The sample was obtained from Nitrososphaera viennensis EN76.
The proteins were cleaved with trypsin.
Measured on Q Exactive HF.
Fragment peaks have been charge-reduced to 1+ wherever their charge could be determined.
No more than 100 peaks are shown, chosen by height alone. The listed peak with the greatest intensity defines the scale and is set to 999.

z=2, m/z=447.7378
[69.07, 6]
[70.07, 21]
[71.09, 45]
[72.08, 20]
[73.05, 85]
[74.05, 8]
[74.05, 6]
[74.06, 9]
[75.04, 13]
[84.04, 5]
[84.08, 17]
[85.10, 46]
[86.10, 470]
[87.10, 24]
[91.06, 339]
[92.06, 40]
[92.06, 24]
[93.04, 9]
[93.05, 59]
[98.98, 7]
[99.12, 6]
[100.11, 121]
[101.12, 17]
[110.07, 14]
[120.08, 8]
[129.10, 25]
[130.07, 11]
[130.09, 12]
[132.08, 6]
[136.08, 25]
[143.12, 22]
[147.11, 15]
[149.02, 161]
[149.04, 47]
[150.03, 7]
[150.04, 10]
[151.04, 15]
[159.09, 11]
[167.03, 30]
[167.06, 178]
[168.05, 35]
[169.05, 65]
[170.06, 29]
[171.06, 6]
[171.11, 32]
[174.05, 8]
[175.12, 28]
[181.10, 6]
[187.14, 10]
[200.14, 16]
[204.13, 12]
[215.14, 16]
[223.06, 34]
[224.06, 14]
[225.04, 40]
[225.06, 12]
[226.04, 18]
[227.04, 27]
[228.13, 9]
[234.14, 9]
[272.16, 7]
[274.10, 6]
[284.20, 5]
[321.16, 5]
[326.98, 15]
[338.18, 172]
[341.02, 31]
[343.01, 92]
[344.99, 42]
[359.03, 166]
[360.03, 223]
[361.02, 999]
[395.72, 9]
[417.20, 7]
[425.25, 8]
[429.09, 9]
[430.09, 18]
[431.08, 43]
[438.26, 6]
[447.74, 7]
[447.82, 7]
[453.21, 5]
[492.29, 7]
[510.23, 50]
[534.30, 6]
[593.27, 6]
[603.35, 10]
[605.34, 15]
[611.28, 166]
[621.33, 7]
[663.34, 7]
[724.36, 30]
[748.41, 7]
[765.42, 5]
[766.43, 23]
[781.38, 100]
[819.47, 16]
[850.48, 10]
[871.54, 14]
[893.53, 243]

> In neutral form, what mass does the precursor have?
That works out to 893.461 Da: (m/z − 1.00728) × 2.

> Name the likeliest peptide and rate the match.
  LGITGDYR [0.99]

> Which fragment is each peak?
74.06 (T immonium) | 86.10 (L/I immonium) | 87.10 (L/I immonium isotope) | 136.08 (Y immonium) | 143.12 (a2) | 171.11 (b2) | 175.12 (y1) | 272.16 (internal GIT) | 274.10 (internal TGD) | 284.20 (b3) | 321.16 (y2-NH3) | 338.18 (y2) | 447.74 (p 2+) | 453.21 (y3) | 510.23 (y4) | 593.27 (y5-H2O) | 611.28 (y5) | 724.36 (y6) | 781.38 (y7)

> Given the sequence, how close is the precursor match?
Against the calculated m/z of 447.7376, the error is +0.4 ppm.

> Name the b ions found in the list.
b2 and b3.

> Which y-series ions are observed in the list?
y1, y2, y3, y4, y5, y6 and y7.

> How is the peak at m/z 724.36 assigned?
m/z 724.36, ion y6, the last 6 residues (ITGDYR), charge 1+.